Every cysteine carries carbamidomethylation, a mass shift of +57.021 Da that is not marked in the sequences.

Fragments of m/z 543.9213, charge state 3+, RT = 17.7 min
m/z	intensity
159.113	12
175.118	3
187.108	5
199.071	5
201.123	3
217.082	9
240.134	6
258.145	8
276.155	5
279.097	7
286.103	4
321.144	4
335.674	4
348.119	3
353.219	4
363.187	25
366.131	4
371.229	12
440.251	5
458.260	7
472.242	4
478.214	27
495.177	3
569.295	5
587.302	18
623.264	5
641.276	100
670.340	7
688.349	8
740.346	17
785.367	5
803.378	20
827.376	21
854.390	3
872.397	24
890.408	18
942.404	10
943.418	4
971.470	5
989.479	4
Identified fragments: {"159.113": "internal-SV-CO", "187.108": "internal-SV", "199.071": "internal-SE-H2O", "201.123": "internal-LS", "217.082": "internal-SE", "240.134": "b2-H2O", "258.145": "b2", "276.155": "y2", "279.097": "internal-YD", "321.144": "y5^2", "335.674": "b6-H2O^2", "348.119": "internal-YDS-H2O", "353.219": "b3-H2O", "363.187": "y3", "366.131": "internal-YDS", "371.229": "b3", "440.251": "b4-H2O", "458.260": "b4", "478.214": "y4", "569.295": "b5-H2O", "587.302": "b5", "623.264": "y5-H2O", "641.276": "y5", "670.340": "b6-H2O", "688.349": "b6", "740.346": "y6", "785.367": "b7-H2O", "803.378": "b7", "827.376": "y7", "872.397": "b8-H2O", "890.408": "b8", "942.404": "y8", "971.470": "b9-H2O", "989.479": "b9"}
Rank 1: KELSETDSVYDSEK
Confidence: 99%
Mods: none
Elemental formula: C68H108N16O30
Calculated mass: 1628.7417 Da
Mass error: +0.2 ppm
Matched intensity: 95%
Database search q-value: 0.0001

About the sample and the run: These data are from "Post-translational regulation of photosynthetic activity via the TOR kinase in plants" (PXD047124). This sample is of Nicotiana benthamiana origin. Conditions of this sample: material: leaf; treatment: biotin labelling; time: 2 h; extract: streptavidin enrichment of biotinylated proteins. Proteins were subjected to digestion with trypsin. Mass spectrometer Q Exactive, fragmentation HCD.